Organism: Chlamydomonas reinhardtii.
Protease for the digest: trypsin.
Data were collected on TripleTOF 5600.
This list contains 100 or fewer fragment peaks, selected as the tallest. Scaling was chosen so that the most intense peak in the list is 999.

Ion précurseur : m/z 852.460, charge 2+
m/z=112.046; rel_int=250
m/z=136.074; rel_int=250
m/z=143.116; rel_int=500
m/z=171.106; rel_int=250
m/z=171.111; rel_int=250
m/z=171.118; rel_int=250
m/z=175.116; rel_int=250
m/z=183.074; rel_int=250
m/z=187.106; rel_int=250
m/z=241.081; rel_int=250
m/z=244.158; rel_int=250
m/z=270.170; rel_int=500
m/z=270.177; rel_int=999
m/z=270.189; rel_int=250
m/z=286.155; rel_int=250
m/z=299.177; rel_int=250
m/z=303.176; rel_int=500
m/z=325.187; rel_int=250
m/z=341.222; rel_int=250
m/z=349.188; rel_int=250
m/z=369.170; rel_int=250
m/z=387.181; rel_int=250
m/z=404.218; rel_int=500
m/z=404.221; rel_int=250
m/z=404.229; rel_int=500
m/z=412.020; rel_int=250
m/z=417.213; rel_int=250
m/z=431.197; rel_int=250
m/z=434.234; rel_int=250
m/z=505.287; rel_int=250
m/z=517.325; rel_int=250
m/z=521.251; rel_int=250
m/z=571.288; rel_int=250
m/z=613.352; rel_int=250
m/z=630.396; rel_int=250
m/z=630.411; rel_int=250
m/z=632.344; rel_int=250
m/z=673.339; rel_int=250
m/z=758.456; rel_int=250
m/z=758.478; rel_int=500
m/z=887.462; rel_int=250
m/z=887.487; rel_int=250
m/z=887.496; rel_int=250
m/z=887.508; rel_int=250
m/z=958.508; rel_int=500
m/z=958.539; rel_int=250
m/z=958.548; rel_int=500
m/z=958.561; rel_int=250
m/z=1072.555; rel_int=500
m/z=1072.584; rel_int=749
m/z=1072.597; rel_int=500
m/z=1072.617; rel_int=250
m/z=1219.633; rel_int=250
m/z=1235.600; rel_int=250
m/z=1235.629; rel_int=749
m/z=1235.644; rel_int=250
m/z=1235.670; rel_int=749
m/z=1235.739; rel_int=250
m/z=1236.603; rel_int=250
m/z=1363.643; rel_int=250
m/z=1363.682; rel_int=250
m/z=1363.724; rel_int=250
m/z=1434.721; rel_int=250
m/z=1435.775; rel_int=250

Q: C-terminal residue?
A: Arginine, written R.

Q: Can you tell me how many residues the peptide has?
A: Residues: 15.

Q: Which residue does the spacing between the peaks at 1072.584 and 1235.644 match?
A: Subtraction gives 163.060, which matches the residue mass of tyrosine (Y) (163.063).

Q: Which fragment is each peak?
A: 175.116 [y_1], 303.176 [y_2], 404.229 [y_3], 630.396 [y_5], 758.456 [y_6], 887.496 [y_7], 958.539 [y_8], 1072.584 [y_9], 1235.644 [y_10], 1363.682 [y_11], 1434.721 [y_12], 171.111 [b_2], 270.177 [b_3], 341.222 [b_4], 632.344 [b_6], 286.155 [y_2-NH3], 673.339 [y_11-H2O++], 143.116 [a_2], 136.074 [Imm-Y]

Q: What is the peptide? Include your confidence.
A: AVVAQYNAEQLITQR
Confidence in the match: high

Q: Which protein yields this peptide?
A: Prohibitin (CHLRE_12g519350v5, A8J633), residues 137 to 151.